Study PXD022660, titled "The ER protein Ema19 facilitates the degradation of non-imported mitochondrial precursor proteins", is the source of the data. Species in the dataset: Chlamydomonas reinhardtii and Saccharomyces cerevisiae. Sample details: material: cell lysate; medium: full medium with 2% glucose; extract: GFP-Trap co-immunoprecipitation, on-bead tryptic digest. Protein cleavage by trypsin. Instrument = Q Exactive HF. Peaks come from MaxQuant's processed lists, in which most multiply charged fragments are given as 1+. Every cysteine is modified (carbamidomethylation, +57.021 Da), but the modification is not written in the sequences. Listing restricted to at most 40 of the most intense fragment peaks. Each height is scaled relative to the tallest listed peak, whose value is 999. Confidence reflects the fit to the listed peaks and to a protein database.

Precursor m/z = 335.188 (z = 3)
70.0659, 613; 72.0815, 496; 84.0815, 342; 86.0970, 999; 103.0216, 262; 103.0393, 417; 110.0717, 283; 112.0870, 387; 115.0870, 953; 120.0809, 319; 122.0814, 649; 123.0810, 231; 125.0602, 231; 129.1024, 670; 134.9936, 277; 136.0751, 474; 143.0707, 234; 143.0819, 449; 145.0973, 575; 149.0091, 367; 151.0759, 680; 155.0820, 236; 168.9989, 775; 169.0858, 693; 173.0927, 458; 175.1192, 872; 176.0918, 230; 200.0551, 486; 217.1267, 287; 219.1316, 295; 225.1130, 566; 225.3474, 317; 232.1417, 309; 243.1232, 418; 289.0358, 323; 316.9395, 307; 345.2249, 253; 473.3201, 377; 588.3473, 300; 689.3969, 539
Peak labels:
175.1192,y1
232.1417,y2
345.2249,y3
473.3201,y4
588.3473,y5
689.3969,y6
143.0819,b2
115.0870,a2
84.0815,imm K-NH3
86.0970,imm L/I
112.0870,imm R-NH3
Top hit: AATATDKIGR
Confidence: 99%
Other possibilities: none close
Modified residues: none | Theoretical neutral mass: 1002.5458 Da | Backbone bonds with an ion: 7 of 9 | Observed mass: 1002.542 Da | Order not shown by the fragments: T3-A4